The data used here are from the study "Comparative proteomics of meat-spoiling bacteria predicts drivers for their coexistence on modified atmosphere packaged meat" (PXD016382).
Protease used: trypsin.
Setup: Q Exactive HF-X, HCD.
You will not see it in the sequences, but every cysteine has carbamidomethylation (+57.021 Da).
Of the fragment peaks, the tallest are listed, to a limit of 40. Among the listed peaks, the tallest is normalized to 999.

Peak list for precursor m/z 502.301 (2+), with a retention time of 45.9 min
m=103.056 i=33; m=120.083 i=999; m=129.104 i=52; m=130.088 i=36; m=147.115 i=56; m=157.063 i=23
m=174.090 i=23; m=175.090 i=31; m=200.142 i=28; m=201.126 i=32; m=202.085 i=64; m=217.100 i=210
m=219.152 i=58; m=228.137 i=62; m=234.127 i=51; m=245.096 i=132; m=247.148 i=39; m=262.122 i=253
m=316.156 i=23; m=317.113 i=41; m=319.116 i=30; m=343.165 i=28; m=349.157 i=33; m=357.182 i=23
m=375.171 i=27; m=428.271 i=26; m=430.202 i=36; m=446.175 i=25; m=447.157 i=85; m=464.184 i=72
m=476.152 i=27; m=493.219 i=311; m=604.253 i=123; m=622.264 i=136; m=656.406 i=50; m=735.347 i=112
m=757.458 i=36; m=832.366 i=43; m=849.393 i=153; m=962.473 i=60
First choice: VFTPLIEGK
Confidence: 90%
Runners-up: none in contention
Mods: none; Elemental formula: C48H78N10O13; Theoretical neutral mass: 1002.5750 Da; Intensity explained: 35%; Bonds covered: 3 of 8; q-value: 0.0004; Order taken from the database: V1-F2, P4-G8
Peak annotations: 120.08: immonium F | 130.09: y1-NH3 | 147.12: y1 | 219.15: a2 | 247.15: b2 | 316.16: y3-NH3 | 656.41: y6 | 757.46: y7